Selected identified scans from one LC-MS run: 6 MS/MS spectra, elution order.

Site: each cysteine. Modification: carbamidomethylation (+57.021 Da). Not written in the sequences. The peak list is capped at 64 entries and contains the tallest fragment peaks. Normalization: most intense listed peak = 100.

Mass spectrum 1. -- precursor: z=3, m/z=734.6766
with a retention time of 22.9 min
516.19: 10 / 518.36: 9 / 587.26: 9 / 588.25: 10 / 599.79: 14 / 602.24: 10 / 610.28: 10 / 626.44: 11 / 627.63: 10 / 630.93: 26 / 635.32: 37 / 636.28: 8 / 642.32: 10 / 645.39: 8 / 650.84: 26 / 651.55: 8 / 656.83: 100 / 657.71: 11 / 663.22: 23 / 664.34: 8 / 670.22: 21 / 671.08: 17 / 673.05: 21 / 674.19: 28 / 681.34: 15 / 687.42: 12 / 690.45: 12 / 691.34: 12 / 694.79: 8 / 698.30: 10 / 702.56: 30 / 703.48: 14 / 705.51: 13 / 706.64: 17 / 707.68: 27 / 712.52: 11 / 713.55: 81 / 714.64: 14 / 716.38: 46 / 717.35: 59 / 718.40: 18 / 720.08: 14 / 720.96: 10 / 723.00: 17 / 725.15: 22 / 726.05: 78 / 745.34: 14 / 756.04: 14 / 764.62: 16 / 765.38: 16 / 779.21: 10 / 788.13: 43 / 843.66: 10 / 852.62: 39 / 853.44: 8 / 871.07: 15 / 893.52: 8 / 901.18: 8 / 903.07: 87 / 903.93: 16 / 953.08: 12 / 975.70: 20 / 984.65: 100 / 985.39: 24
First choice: SFYTESNLHQHLASAGHM[+15.9949]R
Reliability: 99%
Lower-ranked matches: none close
Bonds covered: 10 of 18; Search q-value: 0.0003
Fragment assignments:
mz,ion
516.19,y_4
587.26,y_5
630.93,y_11^2+
656.83,y_17^3+
673.05,b_11^2+
674.19,y_6
745.34,y_7
788.13,y_14^2+
852.62,y_15^2+
903.07,y_16^2+
984.65,y_17^2+

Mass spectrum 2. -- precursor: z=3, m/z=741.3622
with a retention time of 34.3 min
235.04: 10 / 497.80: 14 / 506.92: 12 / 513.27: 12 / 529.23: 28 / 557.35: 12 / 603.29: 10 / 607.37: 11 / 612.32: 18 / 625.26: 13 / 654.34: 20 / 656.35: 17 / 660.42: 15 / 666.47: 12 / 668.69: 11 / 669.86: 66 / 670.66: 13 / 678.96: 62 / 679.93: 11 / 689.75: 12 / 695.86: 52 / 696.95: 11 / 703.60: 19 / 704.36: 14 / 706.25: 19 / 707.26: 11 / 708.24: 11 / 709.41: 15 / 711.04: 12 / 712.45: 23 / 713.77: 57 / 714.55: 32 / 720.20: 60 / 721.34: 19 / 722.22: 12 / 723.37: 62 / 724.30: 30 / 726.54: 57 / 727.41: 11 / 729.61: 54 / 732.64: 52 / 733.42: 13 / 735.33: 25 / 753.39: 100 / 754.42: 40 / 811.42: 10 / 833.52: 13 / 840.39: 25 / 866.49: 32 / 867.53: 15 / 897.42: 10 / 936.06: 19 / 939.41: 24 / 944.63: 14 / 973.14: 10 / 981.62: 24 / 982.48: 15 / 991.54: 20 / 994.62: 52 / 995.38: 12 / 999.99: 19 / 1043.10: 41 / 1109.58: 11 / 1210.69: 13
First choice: HPVM[+15.9949]CSHFTQDLPPELGIK
Reliability: 95%
Lower-ranked matches: none close
Bonds covered: 8 of 18; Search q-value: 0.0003
Fragment assignments:
mz,ion
235.04,b_2
506.92,b_8^2+
557.35,b_9^2+
612.32,b_10-18^2+
656.35,y_6
669.86,b_11-18^2+
678.96,b_11^2+
695.86,y_18^3+
726.54,b_12-18^2+
753.39,y_7
754.42,y_7 iso1
866.49,y_8
867.53,y_8 iso1
973.14,b_17-18^2+
981.62,y_9
982.48,y_9 iso1
994.62,y_17^2+
1043.10,y_18^2+
1109.58,y_10
1210.69,y_11

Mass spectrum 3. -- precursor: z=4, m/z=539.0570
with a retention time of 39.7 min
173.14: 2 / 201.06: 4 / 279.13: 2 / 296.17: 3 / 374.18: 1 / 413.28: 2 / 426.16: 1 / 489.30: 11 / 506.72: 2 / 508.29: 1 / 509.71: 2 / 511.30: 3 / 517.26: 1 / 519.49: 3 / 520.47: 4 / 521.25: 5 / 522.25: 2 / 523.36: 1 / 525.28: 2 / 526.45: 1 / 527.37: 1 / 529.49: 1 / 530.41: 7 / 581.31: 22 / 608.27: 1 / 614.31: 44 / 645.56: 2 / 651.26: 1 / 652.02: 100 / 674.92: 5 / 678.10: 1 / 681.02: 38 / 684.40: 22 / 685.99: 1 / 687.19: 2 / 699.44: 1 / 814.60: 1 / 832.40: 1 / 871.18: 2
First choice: LSIVLTPRFLSHDQGQLTK
Reliability: 90%
Lower-ranked matches: none close
Bonds covered: 4 of 18; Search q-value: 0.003
Fragment assignments:
mz,ion
201.06,b_2
296.17,b_3-18
489.30,y_4
581.31,y_15^3+
614.31,b_11^2+ or y_16^3+
652.02,y_17^3+
681.02,y_18^3+
871.18,y_15^2+

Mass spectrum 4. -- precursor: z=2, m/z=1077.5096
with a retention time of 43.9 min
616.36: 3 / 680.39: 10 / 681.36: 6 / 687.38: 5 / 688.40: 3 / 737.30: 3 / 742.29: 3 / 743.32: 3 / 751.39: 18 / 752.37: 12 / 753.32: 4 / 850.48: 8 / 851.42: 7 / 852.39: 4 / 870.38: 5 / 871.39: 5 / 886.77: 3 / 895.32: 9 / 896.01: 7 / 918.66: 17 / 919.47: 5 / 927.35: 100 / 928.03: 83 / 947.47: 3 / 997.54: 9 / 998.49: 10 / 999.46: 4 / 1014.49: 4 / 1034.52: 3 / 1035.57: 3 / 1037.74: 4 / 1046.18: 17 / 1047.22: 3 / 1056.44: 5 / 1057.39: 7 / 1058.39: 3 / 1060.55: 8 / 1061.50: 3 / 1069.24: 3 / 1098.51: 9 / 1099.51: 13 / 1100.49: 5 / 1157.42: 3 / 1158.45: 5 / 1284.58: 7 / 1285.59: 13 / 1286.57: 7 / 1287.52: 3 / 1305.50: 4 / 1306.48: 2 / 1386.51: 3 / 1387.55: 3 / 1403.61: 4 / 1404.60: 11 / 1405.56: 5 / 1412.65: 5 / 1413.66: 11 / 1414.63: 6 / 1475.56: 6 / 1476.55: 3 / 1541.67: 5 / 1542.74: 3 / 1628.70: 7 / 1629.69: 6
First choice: WDPQSQQWTFVASM[+15.9949]SIAR
Reliability: 90%
Lower-ranked matches: none close
Bonds covered: 8 of 17; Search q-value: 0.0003
Fragment assignments:
mz,ion
680.39,y_6
681.36,y_6 iso1
742.29,b_6
751.39,y_7
850.48,y_8
870.38,b_7
927.35,y_16^2+
997.54,y_9
1056.44,b_8
1098.51,y_10
1157.42,b_9
1284.58,y_11
1403.61,b_11
1412.65,y_12

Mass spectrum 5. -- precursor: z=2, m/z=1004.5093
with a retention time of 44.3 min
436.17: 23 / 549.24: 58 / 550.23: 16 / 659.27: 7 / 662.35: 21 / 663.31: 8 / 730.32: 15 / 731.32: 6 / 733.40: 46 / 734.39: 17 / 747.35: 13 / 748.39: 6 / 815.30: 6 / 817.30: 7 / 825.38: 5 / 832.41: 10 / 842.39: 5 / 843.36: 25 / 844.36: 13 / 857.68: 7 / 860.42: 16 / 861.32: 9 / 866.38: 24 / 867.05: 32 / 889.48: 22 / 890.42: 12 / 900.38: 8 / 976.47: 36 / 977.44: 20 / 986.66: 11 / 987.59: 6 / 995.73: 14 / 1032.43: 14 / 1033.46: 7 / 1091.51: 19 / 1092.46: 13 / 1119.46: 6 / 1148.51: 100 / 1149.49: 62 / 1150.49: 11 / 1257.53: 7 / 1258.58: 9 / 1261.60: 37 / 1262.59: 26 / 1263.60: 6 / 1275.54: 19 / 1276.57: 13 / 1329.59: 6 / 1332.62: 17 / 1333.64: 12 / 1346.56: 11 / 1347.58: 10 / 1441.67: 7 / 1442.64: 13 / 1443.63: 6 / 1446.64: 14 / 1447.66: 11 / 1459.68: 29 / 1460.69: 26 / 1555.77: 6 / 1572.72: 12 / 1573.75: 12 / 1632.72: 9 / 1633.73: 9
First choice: LYVGENALGDSGVAILCEK
Reliability: 99%
Lower-ranked matches: none close
Bonds covered: 14 of 18; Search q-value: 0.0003
Fragment assignments:
mz,ion
436.17,y_3
549.24,y_4
550.23,y_4 iso1
659.27,b_6-17
662.35,y_5
663.31,y_5 iso1
730.32,b_7-17
731.32,b_7-17 iso1
733.40,y_6
734.39,y_6 iso1
747.35,b_7
748.39,b_7 iso1
815.30,y_7-17
832.41,y_7
842.39,b_8-18
843.36,b_8-17
844.36,b_8-17 iso1
860.42,b_8
861.32,b_8 iso1
866.38,y_17^2+
889.48,y_8
890.42,y_8 iso1
900.38,b_9-17
976.47,y_9
977.44,y_9 iso1
995.73,prec-18^2+
1032.43,b_10
1033.46,b_10 iso1
1091.51,y_10
1092.46,y_10 iso1
1119.46,b_11
1148.51,y_11
1149.49,y_11 iso1
1257.53,b_13-18
1258.58,b_13-17
1261.60,y_12
1262.59,y_12 iso1
1275.54,b_13
1276.57,b_13 iso1
1329.59,b_14-17
1332.62,y_13
1333.64,y_13 iso1
1346.56,b_14
1347.58,b_14 iso1
1441.67,b_15-18
1442.64,b_15-17
1443.63,b_15-17 iso1
1446.64,y_14
1447.66,y_14 iso1
1459.68,b_15
1460.69,b_15 iso1
1555.77,b_16-17
1572.72,b_16
1573.75,b_16 iso1
1632.72,y_16
1633.73,y_16 iso1

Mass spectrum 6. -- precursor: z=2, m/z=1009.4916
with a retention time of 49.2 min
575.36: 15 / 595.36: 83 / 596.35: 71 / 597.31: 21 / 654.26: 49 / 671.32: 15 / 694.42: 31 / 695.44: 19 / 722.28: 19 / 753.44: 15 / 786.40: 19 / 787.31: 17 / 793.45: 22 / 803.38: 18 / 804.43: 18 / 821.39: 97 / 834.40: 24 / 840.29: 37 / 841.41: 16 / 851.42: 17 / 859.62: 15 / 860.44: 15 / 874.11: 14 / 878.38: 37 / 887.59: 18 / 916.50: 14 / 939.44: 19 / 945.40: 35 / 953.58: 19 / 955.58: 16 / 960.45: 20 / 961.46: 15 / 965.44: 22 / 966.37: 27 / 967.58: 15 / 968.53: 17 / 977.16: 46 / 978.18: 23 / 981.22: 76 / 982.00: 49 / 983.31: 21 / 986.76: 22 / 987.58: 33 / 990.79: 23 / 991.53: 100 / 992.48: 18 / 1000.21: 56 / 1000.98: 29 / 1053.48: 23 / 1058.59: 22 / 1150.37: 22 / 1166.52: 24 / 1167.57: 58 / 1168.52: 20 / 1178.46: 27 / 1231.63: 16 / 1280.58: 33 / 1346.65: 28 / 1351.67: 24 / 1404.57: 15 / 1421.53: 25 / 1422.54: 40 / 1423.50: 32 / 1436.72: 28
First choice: YLNFEAINSYEVDIEAK
Reliability: 90%
Lower-ranked matches: none close
Bonds covered: 7 of 16; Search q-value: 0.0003
Fragment assignments:
mz,ion
575.36,y_5
786.40,y_7-17
803.38,y_7
834.40,b_7-17
851.42,b_7
965.44,b_8
966.37,y_8
1000.21,prec-18^2+
1053.48,y_9
1167.57,y_10
1168.52,y_10 iso1
1280.58,y_11
1351.67,y_12

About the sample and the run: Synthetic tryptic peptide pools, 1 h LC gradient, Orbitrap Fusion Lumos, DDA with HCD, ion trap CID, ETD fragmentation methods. Experimental condition: run type: standard; material: synthetic tryptic peptide pool. Ion dissociation was performed by CID. Fragments were measured at unit resolution, so match them within 0.5 m/z. These are synthetic peptides, not a digest.